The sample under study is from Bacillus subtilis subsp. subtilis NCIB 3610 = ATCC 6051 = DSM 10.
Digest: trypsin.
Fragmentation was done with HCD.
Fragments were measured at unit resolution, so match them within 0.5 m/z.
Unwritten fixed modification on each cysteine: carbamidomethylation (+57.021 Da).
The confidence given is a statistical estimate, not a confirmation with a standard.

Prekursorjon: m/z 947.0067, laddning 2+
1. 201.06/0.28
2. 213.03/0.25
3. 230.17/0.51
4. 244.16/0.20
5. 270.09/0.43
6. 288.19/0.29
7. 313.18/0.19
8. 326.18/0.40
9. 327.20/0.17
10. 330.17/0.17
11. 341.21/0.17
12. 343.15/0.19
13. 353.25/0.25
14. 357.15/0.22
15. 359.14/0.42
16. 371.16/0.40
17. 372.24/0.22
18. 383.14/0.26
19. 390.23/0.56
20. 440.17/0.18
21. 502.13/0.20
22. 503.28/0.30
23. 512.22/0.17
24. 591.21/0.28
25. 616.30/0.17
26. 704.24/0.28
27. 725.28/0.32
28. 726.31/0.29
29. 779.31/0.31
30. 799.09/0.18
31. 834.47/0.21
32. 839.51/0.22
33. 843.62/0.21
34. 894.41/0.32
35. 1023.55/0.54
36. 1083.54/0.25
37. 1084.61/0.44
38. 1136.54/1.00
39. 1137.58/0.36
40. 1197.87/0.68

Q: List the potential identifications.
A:
1. SLSLEQVLEDYIISAGR - near certain

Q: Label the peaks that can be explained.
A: y4 (390.23); y5 (503.28); y6 (616.30); y7 (779.31); y8 (894.41); y9 (1023.55); y10 (1136.54); b2 (201.06); b3 (288.19); b3-H2O (270.09); b4-H2O (383.14); b5-H2O (512.22); y10 iso1 (1137.58)

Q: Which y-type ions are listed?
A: y4, y5, y6, y7, y8, y9 and y10.

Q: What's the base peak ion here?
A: Peak m/z 1136.54 -> y10: the last 10 residues (LEDYIISAGR), charge 1+.